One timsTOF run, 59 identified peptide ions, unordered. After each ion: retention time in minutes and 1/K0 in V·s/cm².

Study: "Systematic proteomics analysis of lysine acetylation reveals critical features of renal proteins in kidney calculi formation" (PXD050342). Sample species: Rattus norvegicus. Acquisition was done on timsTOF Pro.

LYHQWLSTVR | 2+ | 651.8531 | 36.6 min | 0.999
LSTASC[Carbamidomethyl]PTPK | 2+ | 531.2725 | 9.8 min | 0.874
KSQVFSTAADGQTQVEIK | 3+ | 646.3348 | 30.8 min | 0.903
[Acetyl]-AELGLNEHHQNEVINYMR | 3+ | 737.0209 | 52.0 min | 0.983
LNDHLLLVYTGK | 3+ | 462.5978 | 51.1 min | 0.805
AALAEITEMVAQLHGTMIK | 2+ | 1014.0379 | 80.2 min | 1.324
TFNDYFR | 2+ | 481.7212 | 38.9 min | 0.835
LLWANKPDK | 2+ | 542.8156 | 24.0 min | 0.932
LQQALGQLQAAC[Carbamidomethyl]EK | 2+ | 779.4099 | 34.0 min | 1.077
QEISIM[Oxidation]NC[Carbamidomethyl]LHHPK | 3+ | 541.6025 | 20.3 min | 0.814
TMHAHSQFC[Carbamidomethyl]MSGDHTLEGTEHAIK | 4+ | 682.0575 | 24.2 min | 0.953
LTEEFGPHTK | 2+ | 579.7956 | 16.1 min | 0.950
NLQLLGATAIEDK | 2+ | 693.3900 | 58.0 min | 1.019
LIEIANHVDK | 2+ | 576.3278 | 24.2 min | 0.955
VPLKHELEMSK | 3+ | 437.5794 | 15.0 min | 0.792
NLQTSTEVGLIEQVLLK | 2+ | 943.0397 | 81.5 min | 1.187
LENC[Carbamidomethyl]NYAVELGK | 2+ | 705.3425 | 33.6 min | 1.001
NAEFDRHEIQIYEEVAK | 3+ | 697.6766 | 46.3 min | 0.901
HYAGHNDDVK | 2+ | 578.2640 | 5.6 min | 0.900
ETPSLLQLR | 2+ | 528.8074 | 51.4 min | 0.879
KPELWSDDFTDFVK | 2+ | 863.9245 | 70.2 min | 1.137
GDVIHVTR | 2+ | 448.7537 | 12.4 min | 0.835
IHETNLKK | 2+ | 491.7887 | 6.4 min | 0.866
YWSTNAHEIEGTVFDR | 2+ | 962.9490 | 52.0 min | 1.176
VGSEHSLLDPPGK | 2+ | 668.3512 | 24.2 min | 1.012
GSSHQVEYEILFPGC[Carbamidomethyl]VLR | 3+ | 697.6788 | 71.9 min | 0.884
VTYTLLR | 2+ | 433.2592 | 37.5 min | 0.821
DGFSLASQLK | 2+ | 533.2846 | 50.9 min | 0.875
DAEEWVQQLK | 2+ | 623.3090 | 53.0 min | 0.934
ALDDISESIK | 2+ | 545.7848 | 35.8 min | 0.888
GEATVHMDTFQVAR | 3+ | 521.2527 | 34.5 min | 0.818
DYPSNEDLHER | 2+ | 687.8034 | 12.2 min | 0.995
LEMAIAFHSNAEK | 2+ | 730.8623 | 40.5 min | 1.031
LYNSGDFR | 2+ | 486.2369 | 20.0 min | 0.828
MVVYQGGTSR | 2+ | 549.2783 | 16.2 min | 0.870
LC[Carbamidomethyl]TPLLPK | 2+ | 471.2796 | 43.6 min | 0.844
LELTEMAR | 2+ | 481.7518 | 36.3 min | 0.847
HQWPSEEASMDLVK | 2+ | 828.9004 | 42.0 min | 1.080
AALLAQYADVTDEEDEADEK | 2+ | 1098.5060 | 54.8 min | 1.259
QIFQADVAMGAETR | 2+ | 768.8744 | 47.1 min | 1.036
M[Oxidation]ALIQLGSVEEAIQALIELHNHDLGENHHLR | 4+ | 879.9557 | 81.1 min | 1.072
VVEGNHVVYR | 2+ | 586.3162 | 10.6 min | 0.939
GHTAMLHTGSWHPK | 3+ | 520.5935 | 12.3 min | 0.829
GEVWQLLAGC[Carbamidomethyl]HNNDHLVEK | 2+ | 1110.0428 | 53.6 min | 1.274
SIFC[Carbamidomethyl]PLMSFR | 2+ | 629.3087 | 77.5 min | 0.935
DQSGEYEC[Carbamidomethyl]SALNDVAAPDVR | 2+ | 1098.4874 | 49.6 min | 1.216
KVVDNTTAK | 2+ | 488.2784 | 6.3 min | 0.848
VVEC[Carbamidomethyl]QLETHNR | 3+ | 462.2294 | 10.0 min | 0.782
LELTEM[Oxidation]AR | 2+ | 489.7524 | 20.5 min | 0.855
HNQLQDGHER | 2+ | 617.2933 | 6.3 min | 0.925
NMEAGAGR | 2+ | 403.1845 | 6.6 min | 0.775
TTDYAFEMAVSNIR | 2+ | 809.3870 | 66.0 min | 1.068
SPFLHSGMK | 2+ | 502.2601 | 16.8 min | 0.877
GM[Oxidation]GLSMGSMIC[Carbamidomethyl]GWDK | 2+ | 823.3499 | 66.7 min | 1.069
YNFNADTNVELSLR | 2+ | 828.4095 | 58.2 min | 1.096
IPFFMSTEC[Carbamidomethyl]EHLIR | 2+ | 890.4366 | 66.7 min | 1.186
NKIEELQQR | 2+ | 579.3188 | 10.5 min | 0.925
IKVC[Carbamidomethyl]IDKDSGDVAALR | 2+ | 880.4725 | 34.3 min | 1.181
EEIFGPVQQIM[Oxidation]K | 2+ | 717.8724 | 50.4 min | 1.028